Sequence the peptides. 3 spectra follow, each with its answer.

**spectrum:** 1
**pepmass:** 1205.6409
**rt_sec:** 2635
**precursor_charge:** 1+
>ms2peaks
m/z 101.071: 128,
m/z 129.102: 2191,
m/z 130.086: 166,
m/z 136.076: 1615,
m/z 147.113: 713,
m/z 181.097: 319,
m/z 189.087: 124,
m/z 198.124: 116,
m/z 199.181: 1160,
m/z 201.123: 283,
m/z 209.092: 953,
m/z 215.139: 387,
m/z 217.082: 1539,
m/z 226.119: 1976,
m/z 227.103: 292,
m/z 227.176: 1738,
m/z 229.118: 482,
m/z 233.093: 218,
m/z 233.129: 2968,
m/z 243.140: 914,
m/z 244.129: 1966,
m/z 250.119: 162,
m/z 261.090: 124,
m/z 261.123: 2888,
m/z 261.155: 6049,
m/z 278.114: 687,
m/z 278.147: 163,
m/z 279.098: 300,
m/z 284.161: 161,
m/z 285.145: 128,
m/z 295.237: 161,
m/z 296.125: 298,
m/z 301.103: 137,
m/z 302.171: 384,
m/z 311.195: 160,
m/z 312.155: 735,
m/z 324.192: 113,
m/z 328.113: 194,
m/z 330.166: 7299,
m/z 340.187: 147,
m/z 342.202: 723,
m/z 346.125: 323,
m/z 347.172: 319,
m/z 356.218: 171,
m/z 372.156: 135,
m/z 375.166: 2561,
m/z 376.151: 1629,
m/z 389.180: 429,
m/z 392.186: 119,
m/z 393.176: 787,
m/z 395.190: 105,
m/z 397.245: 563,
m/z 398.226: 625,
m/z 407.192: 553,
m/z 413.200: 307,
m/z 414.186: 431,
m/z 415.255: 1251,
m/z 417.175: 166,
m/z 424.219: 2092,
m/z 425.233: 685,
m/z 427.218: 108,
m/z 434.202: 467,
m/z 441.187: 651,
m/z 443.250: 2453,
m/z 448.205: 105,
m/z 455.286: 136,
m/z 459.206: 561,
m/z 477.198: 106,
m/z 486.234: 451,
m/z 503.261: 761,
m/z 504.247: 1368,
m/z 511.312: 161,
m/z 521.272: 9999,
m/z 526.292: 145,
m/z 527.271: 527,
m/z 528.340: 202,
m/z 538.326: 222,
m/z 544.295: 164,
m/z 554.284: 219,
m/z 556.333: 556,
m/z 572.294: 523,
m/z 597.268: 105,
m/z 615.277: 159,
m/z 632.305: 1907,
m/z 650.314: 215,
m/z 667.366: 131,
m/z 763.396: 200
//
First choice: TDLLLEPYNK
ID confidence: high
Also possible: none in contention
Chemical formula: C55H88N12O18; Error: -0.3 ppm; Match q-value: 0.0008; From protein: Myosin-9 (Myh9, Q8VDD5); Location: 290-299
Annotated peaks:
- 129.102: y1-H2O
- 136.076: imm Y
- 147.113: y1
- 189.087: a2
- 199.181: internal-LL-CO
- 201.123: internal-DL-CO
- 209.092: internal-EP-H2O
- 217.082: b2
- 227.103: internal-EP
- 227.176: internal-LL
- 229.118: internal-DL
- 233.129: internal-PY-CO
- 250.119: internal-YN-CO
- 261.123: internal-PY
- 261.155: y2
- 278.114: internal-YN
- 302.171: a3
- 330.166: b3
- 340.187: internal-LEP
- 342.202: internal-DLL
- 356.218: internal-LLE
- 375.166: internal-PYN
- 415.255: a4
- 424.219: y3
- 443.250: b4
- 455.286: internal-DLLL
- 503.261: y4-H2O
- 521.272: y4
- 528.340: a5
- 538.326: b5-H2O
- 556.333: b5
- 632.305: y5-H2O
- 650.314: y5
- 667.366: b6-H2O
- 763.396: y6

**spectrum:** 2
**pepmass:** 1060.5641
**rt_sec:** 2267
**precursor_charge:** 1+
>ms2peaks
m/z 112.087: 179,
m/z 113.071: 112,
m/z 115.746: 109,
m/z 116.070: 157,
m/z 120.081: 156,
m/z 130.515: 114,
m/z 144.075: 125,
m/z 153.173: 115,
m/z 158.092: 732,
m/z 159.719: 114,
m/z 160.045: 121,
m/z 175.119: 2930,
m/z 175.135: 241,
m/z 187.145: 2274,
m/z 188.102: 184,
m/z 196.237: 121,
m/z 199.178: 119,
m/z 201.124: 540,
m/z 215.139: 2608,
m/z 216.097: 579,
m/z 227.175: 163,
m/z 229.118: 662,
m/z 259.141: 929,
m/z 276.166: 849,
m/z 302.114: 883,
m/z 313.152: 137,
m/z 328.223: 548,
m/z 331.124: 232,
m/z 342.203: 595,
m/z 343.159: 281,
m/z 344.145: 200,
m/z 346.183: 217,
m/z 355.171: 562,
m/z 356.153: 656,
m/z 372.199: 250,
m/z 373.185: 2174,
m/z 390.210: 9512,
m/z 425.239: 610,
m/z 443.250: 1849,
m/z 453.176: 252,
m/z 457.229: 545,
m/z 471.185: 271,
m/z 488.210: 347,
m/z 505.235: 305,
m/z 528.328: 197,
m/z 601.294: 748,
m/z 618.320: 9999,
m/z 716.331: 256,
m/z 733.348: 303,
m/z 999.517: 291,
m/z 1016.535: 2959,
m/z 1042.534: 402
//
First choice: TLLDIDNTR
ID confidence: high
Also possible: none in contention
Chemical formula: C44H77N13O17; Error: +0.7 ppm; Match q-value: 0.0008; From protein: Keratin, type I cytoskeletal 9 (KRT9, P35527); Location: 225-233
Annotated peaks:
- 112.087: imm R-NH3
- 175.119: y1
- 187.145: a2
- 188.102: internal-NT-CO
- 199.178: internal-LL-CO
- 201.124: internal-LD-CO
- 215.139: b2
- 216.097: internal-NT
- 227.175: internal-LL
- 229.118: internal-LD
- 276.166: y2
- 328.223: b3
- 331.124: internal-DNT
- 342.203: internal-LLD
- 343.159: internal-IDN
- 344.145: internal-DID
- 372.199: y3-H2O
- 390.210: y3
- 425.239: b4-H2O
- 443.250: b4
- 457.229: internal-LDID
- 488.210: y4-NH3
- 505.235: y4
- 601.294: y5-NH3
- 618.320: y5
- 733.348: y6

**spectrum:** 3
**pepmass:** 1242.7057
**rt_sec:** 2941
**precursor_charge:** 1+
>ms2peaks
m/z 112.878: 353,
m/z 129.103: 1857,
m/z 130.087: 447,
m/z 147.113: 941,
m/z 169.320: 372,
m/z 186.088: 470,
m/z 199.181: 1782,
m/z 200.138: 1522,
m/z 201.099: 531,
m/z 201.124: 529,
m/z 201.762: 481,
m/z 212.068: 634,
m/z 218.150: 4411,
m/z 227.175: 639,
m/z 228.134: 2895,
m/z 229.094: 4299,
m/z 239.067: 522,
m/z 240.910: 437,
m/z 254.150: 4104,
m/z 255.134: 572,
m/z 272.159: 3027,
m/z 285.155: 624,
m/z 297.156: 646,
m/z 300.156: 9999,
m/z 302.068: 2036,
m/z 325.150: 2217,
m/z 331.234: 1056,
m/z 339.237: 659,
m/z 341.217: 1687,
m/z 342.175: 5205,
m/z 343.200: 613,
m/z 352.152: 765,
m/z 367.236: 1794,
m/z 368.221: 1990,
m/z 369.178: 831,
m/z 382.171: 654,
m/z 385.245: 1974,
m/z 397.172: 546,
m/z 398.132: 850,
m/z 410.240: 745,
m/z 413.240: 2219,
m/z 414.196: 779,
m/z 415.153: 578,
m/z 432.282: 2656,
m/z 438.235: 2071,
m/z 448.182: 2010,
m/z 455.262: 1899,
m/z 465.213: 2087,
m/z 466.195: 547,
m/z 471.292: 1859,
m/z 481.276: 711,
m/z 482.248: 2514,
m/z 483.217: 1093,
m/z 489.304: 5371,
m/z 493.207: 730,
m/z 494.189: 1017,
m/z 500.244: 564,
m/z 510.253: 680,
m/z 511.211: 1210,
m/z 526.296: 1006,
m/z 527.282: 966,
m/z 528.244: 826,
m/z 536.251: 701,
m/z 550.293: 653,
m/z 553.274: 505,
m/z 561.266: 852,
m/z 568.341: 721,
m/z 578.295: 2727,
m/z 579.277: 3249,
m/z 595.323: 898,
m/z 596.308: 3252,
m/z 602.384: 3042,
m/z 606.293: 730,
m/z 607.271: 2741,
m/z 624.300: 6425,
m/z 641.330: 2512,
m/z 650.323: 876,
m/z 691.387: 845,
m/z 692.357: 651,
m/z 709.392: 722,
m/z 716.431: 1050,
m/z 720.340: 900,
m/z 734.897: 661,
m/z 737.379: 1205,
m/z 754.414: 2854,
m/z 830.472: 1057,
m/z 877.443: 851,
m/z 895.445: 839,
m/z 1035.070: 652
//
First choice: ADLINNLGTIAK
ID confidence: high
Also possible: none in contention
Chemical formula: C54H95N15O18; Error: +0.4 ppm; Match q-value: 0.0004
Annotated peaks:
- 129.103: y1-H2O
- 147.113: y1
- 200.138: y2-H2O
- 218.150: y2
- 272.159: a3
- 285.155: internal-NLG
- 300.156: b3
- 331.234: y3
- 341.217: internal-LIN
- 342.175: internal-INN
- 343.200: internal-GTIA
- 385.245: a4
- 413.240: b4
- 432.282: y4
- 455.262: internal-LINN
- 489.304: y5
- 527.282: b5
- 602.384: y6
- 624.300: b6-NH3
- 641.330: b6
- 716.431: y7
- 737.379: b7-NH3
- 754.414: b7
- 830.472: y8
- 895.445: b9-NH3

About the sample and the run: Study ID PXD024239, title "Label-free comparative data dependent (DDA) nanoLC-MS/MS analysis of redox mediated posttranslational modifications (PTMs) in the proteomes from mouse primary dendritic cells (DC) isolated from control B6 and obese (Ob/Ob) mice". The origin of the sample is Mus musculus. The protease here was trypsin. MS instrument: Q Exactive HF.